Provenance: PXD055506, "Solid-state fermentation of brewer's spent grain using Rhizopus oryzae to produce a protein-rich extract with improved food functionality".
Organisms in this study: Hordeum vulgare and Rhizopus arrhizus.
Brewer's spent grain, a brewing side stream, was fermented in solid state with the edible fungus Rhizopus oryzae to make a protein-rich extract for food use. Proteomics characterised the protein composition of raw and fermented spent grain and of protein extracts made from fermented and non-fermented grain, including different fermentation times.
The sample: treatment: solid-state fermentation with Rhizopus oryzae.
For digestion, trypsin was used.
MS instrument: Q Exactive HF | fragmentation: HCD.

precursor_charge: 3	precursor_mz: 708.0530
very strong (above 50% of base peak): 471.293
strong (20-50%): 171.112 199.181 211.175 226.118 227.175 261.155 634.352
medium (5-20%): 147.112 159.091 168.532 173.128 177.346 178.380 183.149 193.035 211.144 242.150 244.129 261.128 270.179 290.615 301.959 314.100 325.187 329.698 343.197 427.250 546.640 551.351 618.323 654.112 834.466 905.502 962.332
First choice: ILATAVAVEDSFASLYPINK (confidence 90%)
Bonds covered: 7 of 19
Fragment matches: y1+ 147.11 | internal AV 171.11 | internal PI-CO 183.15 | a2+ 199.18 | internal PI 211.14 | b2+ 227.18 | internal AVA 242.15 | y2-NH3+ 244.13 | y2+ 261.16 | internal VAV 270.18 | internal PIN 325.19 | internal ATAV 343.20 | y4+ 471.29 | b6-H2O+ 551.35 | y5+ 634.35 | y7+ 834.47 | y8+ 905.50